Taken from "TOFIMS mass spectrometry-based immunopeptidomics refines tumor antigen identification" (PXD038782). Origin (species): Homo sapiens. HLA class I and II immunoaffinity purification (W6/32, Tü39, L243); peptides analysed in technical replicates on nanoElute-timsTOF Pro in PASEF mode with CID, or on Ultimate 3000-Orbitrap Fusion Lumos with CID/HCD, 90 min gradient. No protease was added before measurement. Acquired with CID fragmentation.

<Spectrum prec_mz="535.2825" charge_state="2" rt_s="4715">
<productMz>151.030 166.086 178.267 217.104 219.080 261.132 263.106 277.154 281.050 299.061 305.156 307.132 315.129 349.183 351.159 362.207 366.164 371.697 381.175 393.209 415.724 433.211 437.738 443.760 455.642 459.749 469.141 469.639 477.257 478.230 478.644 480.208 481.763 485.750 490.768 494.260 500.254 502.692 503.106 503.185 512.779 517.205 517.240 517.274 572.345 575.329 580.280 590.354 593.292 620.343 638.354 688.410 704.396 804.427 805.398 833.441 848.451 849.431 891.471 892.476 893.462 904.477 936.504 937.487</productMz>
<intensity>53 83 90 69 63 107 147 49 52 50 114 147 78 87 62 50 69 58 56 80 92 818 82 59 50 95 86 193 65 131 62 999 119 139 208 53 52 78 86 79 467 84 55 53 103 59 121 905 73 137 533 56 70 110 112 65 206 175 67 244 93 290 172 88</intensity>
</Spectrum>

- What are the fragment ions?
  {"480.208": "y4", "590.354": "b5", "904.477": "b8", "572.345": "b5-H2O", "166.086": "y1", "315.129": "internal-NEA", "593.292": "y5", "704.396": "b6", "366.164": "y3", "833.441": "b7", "277.154": "b2"}

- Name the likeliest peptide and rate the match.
  LYSLINEAF
Posterior probability: 99%
Not ruled out: nothing close